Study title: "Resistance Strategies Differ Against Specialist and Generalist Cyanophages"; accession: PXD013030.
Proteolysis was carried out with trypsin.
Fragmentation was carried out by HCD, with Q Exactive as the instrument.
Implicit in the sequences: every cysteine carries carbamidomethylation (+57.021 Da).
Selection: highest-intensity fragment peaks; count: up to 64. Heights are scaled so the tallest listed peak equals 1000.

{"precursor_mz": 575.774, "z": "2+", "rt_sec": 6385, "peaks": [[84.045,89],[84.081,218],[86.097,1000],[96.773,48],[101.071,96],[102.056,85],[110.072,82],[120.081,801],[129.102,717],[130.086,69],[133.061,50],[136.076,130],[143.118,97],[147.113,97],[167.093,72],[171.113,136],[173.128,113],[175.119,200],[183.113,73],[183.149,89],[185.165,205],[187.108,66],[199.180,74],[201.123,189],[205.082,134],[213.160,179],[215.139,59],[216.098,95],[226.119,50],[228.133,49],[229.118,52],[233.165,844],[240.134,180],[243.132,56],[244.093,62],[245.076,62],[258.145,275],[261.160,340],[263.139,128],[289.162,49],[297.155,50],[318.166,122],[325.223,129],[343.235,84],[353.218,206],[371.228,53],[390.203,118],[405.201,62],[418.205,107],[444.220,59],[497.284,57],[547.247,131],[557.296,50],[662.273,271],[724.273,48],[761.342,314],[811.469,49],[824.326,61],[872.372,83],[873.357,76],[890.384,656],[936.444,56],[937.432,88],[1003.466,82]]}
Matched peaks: imm(E-H2O) = 84.045, imm(L/I) = 86.097, imm(E) = 102.056, imm(F) = 120.081, y1 = 133.061, EV-CO internal = 201.123, LE-CO internal = 215.139, EV internal = 229.118, a2 = 233.165, LE internal = 243.132, DE internal = 245.076, b2 = 261.160, y2 = 289.162, b3 = 390.203, y3 = 418.205, y4 = 547.247, y5 = 662.273, y6 = 761.342, y7-H2O = 872.372, y7-NH3 = 873.357, y7 = 890.384, y8 = 1003.466
Peptide candidates: {"FLEVDEERN": "almost certain"}
Modifications: none | Monoisotopic mass: 1149.5302 Da | Share of listed intensity explained: 53% | Bonds covered: 8 of 8 | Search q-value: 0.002 | Neutral mass: 1149.533 Da | Peptide ends: one end was not made by the enzyme | Residues the ladder does not order: none